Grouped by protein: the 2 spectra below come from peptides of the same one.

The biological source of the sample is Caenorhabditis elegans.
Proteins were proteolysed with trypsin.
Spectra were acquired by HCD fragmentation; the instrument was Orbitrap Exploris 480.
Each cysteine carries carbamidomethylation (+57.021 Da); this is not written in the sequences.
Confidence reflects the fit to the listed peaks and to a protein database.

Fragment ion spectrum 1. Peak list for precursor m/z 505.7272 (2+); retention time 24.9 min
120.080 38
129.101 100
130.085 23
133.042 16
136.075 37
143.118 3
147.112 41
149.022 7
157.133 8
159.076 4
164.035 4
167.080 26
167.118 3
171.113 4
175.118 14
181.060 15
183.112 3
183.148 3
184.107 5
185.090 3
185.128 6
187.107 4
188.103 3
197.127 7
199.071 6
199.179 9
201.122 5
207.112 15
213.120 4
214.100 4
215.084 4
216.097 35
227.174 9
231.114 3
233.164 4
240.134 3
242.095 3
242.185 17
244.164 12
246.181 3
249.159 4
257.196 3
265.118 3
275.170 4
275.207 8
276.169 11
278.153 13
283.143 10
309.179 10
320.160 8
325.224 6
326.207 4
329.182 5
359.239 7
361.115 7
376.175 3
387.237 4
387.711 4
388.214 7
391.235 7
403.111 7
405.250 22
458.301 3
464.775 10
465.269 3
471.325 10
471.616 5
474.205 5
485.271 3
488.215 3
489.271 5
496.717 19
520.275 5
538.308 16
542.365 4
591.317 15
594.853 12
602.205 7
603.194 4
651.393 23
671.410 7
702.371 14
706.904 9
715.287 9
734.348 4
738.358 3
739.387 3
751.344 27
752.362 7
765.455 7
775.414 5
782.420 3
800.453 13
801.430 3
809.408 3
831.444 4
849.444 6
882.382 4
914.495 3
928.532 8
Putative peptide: QMCAELMK (0.99)
Fragment assignments:
| m/z | ion |
|---|---|
| 147.112 | y1 |
| 278.153 | y2 |
| 391.235 | y3 |
| 520.275 | y4 |
| 591.317 | y5 |
| 751.344 | y6 |
| 376.175 | y6++ |
| 882.382 | y7 |
| 129.101 | y1-H2O |
| 130.085 | y1-NH3 |
| 242.095 | b2-H2O |
| 403.111 | b3-NH3 |
| 602.205 | b5-H2O |
| 715.287 | b6-H2O |
| 496.717 | prec-H2O++ |
| 133.042 | C(cam) immonium |

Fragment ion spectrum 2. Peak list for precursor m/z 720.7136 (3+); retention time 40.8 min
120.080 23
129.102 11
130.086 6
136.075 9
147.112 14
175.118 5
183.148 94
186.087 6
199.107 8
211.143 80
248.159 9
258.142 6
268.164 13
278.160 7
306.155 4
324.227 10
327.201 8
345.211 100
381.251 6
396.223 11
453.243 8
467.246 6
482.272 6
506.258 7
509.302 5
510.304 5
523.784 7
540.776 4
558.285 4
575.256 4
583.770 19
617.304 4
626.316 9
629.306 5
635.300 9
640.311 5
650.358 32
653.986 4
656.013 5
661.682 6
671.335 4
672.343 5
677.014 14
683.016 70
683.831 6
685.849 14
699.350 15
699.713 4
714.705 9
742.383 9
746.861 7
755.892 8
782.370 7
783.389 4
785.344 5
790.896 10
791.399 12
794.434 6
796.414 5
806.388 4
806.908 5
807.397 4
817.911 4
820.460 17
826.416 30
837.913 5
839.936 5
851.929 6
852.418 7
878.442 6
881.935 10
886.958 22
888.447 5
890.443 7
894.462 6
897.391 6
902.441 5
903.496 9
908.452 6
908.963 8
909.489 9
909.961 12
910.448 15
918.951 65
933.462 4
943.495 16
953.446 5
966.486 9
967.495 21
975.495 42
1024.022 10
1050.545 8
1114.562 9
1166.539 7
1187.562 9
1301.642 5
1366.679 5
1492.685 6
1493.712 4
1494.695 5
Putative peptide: LPLGQATIDHFM[Oxidation]GLPAHPTK (0.99)
Fragment assignments:
| m/z | ion |
|---|---|
| 147.112 | y1 |
| 248.159 | y2 |
| 345.211 | y3 |
| 482.272 | y4 |
| 650.358 | y6 |
| 820.460 | y8 |
| 967.495 | y9 |
| 1114.562 | y10 |
| 626.316 | y11++ |
| 683.831 | y12++ |
| 790.896 | y14++ |
| 826.416 | y15++ |
| 890.443 | y16++ |
| 918.951 | y17++ |
| 975.495 | y18++ |
| 1024.022 | y19++ |
| 683.016 | y19+++ |
| 211.143 | b2 |
| 324.227 | b3 |
| 381.251 | b4 |
| 509.302 | b5 |
| 909.489 | b9 |
| 523.784 | b10++ |
| 699.350 | b13++ |
| 755.892 | b14++ |
| 839.936 | b16++ |
| 908.452 | b17++ |
| 129.102 | y1-H2O |
| 130.086 | y1-NH3 |
| 327.201 | y3-H2O |
| 903.496 | y9-CH4SO |
| 617.304 | y11-H2O++ |
| 782.370 | y14-NH3++ |
| 817.911 | y15-NH3++ |
| 881.935 | y16-NH3++ |
| 886.958 | y17-CH4SO++ |
| 909.961 | y17-H2O++ |
| 910.448 | y17-NH3++ |
| 943.495 | y18-CH4SO++ |
| 966.486 | y18-H2O++ |
| 183.148 | a2 |
| 714.705 | prec-H2O+++ |
| 186.087 | int. GQ |
| 199.107 | int. PT |
| 268.164 | int. PLG |
| 306.155 | int. PAH |
| 396.223 | int. PLGQ |
| 120.080 | F immonium |
| 791.399 | y14++ iso1 |

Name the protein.
glutamine synthetase (gln-6, O02225).

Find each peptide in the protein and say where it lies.
LPLGQATIDHFMGLPAHPTK (10-29), QMCAELMK (119-126).

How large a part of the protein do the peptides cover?
28 of 368 amino acid residues (8%).